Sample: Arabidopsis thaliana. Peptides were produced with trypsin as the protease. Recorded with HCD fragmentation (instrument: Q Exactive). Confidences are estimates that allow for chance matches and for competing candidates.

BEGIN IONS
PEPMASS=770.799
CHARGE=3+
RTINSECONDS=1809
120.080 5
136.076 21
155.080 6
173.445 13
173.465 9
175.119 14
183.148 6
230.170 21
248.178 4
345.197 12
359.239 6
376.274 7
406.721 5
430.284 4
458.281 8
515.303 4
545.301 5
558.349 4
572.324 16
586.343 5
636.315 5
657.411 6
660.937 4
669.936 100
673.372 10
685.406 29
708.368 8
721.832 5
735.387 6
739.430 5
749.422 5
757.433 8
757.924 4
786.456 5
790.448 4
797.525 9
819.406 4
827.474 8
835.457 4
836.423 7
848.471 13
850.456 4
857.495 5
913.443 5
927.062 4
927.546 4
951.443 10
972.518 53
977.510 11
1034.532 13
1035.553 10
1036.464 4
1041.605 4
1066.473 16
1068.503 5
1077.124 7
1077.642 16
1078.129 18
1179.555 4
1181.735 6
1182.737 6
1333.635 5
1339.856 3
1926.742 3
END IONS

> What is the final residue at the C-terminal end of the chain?
Arginine, R.

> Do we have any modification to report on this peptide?
Yes, as follows: a TMT 6/10/11-plex tag on the N-terminus and a TMT 6/10/11-plex tag on K11.

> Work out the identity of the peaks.
175.119,y(1)
230.170,cleaved tag
345.197,b(1)
430.284,a(2)
458.281,b(2)
515.303,b(3)
558.349,a(4)
586.343,b(4)
660.937,y(10)-H2O²⁺
669.936,y(10)²⁺
673.372,b(5)
757.433,b(11)²⁺
786.456,b(6)
797.525,y(7)
857.495,b(7)
927.062,y(16)²⁺
972.518,b(8)

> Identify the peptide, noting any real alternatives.
* [+229.1629]-DIGASLADPSK[+229.1629]PLLLSVR (prob. 0.99)

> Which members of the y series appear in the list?
y1, y7, y10 and y16.

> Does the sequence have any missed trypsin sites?
None present.

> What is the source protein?
Pyruvate, phosphate dikinase 1, chloroplastic (PPDK, O23404), residues 167 to 184; number of other genes with the same peptide: 3.

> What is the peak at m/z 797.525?
The peak at m/z 797.525 is assigned to y(7), which represents the last 7 residues (PLLLSVR), charge 1+.